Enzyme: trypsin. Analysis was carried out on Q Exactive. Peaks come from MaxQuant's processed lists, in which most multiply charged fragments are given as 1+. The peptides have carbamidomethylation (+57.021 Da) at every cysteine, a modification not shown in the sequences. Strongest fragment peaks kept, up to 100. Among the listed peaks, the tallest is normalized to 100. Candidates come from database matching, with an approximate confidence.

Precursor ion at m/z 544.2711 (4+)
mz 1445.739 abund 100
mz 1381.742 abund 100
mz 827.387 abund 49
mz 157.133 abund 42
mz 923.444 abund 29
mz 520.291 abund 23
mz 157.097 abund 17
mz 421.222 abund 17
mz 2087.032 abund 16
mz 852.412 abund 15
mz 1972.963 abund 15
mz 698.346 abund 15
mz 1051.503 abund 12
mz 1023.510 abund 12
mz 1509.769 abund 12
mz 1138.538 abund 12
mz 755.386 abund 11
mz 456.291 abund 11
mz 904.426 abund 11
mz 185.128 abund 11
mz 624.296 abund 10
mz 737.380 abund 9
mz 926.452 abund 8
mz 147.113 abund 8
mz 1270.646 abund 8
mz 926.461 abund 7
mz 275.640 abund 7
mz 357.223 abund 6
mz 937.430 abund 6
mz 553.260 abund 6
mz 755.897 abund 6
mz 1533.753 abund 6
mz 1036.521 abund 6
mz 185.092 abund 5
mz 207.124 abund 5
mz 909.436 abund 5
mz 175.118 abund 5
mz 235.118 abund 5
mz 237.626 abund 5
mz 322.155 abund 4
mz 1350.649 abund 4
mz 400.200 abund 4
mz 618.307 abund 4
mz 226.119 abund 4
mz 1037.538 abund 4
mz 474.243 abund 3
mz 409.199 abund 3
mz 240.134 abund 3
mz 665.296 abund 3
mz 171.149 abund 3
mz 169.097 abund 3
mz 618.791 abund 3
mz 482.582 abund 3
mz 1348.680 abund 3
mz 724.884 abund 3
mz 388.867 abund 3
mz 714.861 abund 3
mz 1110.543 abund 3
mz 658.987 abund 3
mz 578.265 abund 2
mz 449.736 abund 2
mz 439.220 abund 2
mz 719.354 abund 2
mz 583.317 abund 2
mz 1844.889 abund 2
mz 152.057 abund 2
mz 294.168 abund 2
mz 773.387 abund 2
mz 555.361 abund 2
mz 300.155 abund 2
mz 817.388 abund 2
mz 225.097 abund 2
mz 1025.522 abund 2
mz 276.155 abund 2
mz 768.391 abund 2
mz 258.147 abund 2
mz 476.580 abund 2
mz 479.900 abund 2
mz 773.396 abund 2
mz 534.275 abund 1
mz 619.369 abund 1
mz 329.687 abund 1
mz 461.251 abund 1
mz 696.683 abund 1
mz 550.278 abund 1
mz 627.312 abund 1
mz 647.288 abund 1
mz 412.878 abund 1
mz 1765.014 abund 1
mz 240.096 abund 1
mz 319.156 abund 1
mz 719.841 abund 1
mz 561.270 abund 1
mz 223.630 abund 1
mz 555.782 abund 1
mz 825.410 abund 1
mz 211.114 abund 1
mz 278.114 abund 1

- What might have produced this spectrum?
  1. SPQQSHPAAPHLADLANYEK (confidence 99%)

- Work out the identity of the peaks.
  147.113 -> y(1), 157.097 -> a(2), 185.092 -> b(2), 240.134 -> int(PAA), 258.147 -> y(2)-H2O, 276.155 -> y(2), 300.155 -> int(LAD), 439.220 -> y(3), 474.243 -> int(PAAPH), 479.900 -> b(14)^3+, 553.260 -> y(4), 578.265 -> int(PQQSH), 624.296 -> y(5), 627.312 -> y(11)-NH3^2+, 647.288 -> b(6)-H2O, 665.296 -> b(6), 698.346 -> y(13)-NH3^2+, 719.354 -> b(14)^2+, 737.380 -> y(6), 755.386 -> y(14)^2+, 852.412 -> y(7), 904.426 -> b(9), 923.444 -> y(8), 1036.521 -> y(9), 1110.543 -> a(11), 1138.538 -> b(11), 1270.646 -> y(11), 1509.769 -> y(14), 1533.753 -> b(15)-NH3, 1844.889 -> y(17)-NH3, 1972.963 -> y(18)-NH3, 2087.032 -> y(19)

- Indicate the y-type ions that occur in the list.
  y1, y2, y3, y4, y5, y6, y7, y8, y9, y11, y14 and y19.

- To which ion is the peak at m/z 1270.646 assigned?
  The peak at m/z 1270.646 is y(11): the last 11 residues (PHLADLANYEK), charge 1+.

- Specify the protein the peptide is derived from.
  Serine/threonine-protein kinase mig-15 (mig-15, Q23356), residues 437 to 456.

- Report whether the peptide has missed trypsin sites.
  Zero.